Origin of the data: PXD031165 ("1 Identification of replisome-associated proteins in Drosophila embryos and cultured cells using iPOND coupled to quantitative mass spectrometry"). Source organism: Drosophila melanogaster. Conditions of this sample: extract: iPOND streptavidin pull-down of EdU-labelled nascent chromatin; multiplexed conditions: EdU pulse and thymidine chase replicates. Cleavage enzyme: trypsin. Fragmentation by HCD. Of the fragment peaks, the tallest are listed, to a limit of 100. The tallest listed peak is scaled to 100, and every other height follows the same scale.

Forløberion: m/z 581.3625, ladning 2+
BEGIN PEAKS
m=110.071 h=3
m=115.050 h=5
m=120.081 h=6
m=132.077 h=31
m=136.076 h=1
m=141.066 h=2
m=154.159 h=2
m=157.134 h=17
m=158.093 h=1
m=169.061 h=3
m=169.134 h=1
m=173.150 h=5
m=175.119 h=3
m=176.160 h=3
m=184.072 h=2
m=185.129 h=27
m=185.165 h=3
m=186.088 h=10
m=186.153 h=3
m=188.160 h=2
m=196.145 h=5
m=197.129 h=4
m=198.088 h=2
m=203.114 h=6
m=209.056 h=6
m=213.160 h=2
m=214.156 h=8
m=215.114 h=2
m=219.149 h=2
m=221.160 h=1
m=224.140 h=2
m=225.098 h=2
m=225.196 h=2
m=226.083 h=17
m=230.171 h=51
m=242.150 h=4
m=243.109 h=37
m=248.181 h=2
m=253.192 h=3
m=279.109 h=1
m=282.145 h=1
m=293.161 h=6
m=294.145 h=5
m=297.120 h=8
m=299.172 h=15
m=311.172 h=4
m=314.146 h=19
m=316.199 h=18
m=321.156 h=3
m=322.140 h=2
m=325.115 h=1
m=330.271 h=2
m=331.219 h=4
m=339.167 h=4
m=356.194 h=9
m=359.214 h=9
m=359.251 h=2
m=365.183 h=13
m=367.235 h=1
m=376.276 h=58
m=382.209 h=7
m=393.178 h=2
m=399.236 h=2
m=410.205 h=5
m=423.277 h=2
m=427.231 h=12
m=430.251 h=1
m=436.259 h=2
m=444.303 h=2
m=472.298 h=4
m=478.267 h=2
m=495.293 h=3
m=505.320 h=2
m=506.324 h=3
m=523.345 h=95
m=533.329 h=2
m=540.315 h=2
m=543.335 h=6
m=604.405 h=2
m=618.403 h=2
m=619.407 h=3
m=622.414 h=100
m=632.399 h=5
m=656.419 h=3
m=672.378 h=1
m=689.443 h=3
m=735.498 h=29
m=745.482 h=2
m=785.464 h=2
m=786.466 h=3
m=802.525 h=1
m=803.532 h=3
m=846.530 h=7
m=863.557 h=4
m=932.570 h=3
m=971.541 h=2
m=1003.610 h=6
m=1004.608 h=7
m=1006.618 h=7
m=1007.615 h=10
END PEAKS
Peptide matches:
1) IANQIVFK[TMT6plex]	0.99
Elemental formula: C52[13C]4H93N12[15N]O13 | Error: -1.4 ppm | Intensity explained: 64% | Backbone bonds with an ion: 6 of 7 | From protein: Small ribosomal subunit protein eS19A (RpS19a, P39018) | Residues: 134-141 | Protein's organism: Drosophila melanogaster | Measured neutral mass: 1160.710 Da | Order taken from the database: I1-A2
Peak identities: 120.08 -> Imm-F, 157.13 -> a2, 158.09 -> internal-AN-28, 185.13 -> b2, 185.17 -> internal-IV-28, 186.09 -> internal-AN, 213.16 -> internal-IV, 214.16 -> internal-QI-28, 215.11 -> internal-NQ-28, 230.17 -> intact tag, 242.15 -> internal-QI, 243.11 -> internal-NQ, 282.15 -> b3-17, 299.17 -> b3, 314.15 -> internal-ANQ, 356.19 -> internal-NQI, 359.25 -> y1-17, 376.28 -> y1, 399.24 -> a4, 410.21 -> b4-17, 427.23 -> b4, 506.32 -> y2-17, 523.35 -> y2, 540.32 -> b5, 604.41 -> y3-18, 622.41 -> y3, 735.50 -> y4, 846.53 -> y5-17, 863.56 -> y5